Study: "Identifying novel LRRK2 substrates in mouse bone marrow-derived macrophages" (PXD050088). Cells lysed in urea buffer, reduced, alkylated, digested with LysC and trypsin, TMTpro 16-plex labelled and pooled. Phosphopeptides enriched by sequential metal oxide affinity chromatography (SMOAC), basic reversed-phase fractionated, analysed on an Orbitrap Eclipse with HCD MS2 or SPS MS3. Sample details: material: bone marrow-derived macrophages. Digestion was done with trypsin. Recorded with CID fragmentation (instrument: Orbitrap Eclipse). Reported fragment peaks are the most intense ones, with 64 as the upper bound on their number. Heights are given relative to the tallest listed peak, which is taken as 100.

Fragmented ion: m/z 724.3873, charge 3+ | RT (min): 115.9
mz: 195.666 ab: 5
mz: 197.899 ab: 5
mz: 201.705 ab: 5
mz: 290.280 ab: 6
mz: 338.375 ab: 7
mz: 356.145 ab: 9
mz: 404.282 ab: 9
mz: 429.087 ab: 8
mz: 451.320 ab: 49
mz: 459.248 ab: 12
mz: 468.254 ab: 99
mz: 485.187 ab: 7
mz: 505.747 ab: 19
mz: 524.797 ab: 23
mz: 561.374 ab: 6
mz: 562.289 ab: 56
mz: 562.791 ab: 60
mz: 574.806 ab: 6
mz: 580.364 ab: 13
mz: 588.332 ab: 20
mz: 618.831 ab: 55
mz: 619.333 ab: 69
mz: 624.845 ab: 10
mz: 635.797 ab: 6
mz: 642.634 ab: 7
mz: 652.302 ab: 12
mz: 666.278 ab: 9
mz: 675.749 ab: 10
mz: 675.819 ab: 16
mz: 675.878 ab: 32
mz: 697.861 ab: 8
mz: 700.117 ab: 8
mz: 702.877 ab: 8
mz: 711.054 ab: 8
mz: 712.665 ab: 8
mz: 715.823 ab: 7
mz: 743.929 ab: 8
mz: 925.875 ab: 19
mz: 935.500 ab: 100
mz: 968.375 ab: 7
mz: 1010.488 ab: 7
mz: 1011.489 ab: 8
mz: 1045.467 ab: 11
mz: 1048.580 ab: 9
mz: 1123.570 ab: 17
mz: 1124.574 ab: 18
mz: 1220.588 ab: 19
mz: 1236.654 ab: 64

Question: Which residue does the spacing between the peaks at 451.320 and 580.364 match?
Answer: Delta = 129.044; match: glutamate (E) (residue mass 129.043).

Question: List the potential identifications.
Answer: [TMTpro]-DS[Phospho]VPQVLLPEEEK[TMTpro] (confidence 0.99)

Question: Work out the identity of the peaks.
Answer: 356.145 internal PEE, 451.320 y1, 459.248 y5-18(2+), 468.254 y5(2+), 485.187 internal PEEE, 524.797 y6(2+), 580.364 y2, 588.332 b3-98, 935.500 y5, 1010.488 b6, 1011.489 b6 isotope, 1048.580 y6, 1123.570 b7, 1124.574 b7 isotope, 1236.654 b8